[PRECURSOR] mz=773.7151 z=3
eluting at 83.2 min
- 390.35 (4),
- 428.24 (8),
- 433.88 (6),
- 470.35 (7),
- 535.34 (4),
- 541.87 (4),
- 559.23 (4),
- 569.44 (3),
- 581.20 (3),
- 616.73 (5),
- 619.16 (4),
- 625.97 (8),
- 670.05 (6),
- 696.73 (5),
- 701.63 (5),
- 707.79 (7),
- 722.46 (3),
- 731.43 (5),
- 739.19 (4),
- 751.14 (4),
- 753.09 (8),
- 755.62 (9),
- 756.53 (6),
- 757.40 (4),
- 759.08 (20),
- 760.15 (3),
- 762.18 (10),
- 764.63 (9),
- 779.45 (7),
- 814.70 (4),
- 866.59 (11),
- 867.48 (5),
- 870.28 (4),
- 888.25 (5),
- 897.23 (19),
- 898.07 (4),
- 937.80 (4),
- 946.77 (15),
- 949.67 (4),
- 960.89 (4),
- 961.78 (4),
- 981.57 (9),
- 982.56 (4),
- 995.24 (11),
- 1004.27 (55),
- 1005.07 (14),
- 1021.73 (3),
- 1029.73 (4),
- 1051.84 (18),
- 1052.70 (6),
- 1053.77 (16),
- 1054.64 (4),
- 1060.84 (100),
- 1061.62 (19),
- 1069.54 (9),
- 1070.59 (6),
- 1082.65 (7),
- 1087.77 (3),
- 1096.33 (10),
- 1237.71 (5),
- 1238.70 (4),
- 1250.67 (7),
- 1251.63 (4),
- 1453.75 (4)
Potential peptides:
  [Carbamidomethyl]-AAIDVFEHEPATDSPLVAHDK	80%
Observed mass: 2318.123 Da
Annotated peaks: 390.35 (y7++); 428.24 (b4+); 433.88 (y8++); 470.35 (y4+); 535.34 (b9++); 541.87 (y10++); 569.44 (y5+); 625.97 (y12++); 759.08 (y14++); 762.18 (b14-H2O++); 779.45 (y7+); 866.59 (y8+); 867.48 (y8+ iso1); 897.23 (y16++); 946.77 (y17++); 981.57 (y9+); 982.56 (y9+ iso1); 995.24 (y18-H2O++); 1004.27 (y18++); 1029.73 (b19++); 1051.84 (y19-H2O++); 1060.84 (y19++); 1069.54 (b9+); 1070.59 (b9+ iso1); 1082.65 (y10+); 1096.33 (y20++); 1237.71 (b11+); 1238.70 (b11+ iso1); 1250.67 (y12+); 1251.63 (y12+ iso1); 1453.75 (b13+)

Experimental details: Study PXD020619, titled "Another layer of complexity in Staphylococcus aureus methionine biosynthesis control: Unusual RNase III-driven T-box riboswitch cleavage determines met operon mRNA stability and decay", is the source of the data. The sample under study is from Staphylococcus aureus subsp. aureus str. Newman. Recorded for this sample: strain: Newman; material: cells; medium: chemically defined medium without methionine; treatment: methionine addition after methionine deprivation; dose: 10 mM methionine; time: 240 min after methionine addition; method: Orbitrap Elite, label-free. Protease for the digest: trypsin. The experiment used CID for fragmentation. Expect fragment mass errors of up to 0.5 m/z.